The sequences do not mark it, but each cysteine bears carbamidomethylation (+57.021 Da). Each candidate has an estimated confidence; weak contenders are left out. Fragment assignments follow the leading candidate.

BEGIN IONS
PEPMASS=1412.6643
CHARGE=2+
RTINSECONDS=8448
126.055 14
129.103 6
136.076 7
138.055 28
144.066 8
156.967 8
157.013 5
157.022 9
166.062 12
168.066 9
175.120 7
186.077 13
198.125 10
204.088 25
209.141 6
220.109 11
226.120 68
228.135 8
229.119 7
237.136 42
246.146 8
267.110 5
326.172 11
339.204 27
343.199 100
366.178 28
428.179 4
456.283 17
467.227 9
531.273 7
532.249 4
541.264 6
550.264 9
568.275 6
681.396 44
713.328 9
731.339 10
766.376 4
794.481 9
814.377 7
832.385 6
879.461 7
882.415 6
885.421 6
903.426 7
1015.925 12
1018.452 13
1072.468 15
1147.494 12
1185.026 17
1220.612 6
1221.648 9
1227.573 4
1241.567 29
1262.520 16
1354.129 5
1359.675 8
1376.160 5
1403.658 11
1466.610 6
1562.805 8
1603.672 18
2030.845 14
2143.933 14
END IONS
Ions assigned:
ion	m/z
y2 +QV	246.146
y3 +P	343.199
y4 +L	456.283
y6 +PQ	681.396
y7 +I	794.481
y12	1221.648
y15 +GFH	1562.805
b2 +VH	237.136
b3 +E	366.178
b4 +T	467.227
b5 +T	568.275
b6 +Y	731.339
b7 +T	832.385
b8 +A	903.426
b9 +D	1018.452
b10 +E	1147.494
b11 +N[Deamidated]	1262.520
b13 +GF	1466.610
b14 +H	1603.672
b19	2030.845
b19 2+	1015.925
b20 +I	2143.933
b20 2+	1072.468
b22 2+ +PQ	1185.026
b23 2+ +L	1241.567
b25 2+ +PQ	1354.129
y2-H2O	228.135
y2-NH3	229.119
y3-NH3	326.172
b5-H2O	550.264
b6-H2O	713.328
b7-H2O	814.377
b8-H2O	885.421
a2	209.141
parent-H2O 2+	1403.658
int PQ-CO	198.125
int PQ	226.120
int HE	267.110
int IPQ	339.204
int PSGAD	428.179
int PSGADI	541.264
Y immonium	136.076
Best hit: VHETTYTADEN[Deamidated]GFHPSGADIPQLPQV
Match confidence: 99%
Modified residues: deamidation on N11 | Precursor error: +5.4 ppm | Source protein: Putative cuticle protein (BmorCPR5, C0H6J6) | Species: Bombyx mori | Precursor neutral mass: 2823.314 Da

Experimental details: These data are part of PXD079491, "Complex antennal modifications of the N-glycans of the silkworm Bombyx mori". The sample was obtained from Bombyx mori. Sample conditions: extract: HILIC glycopeptide enrichment, trypsin in-solution digest. Protease for the digest: trypsin. Note that the data were acquired on Q Exactive HF with HCD fragmentation.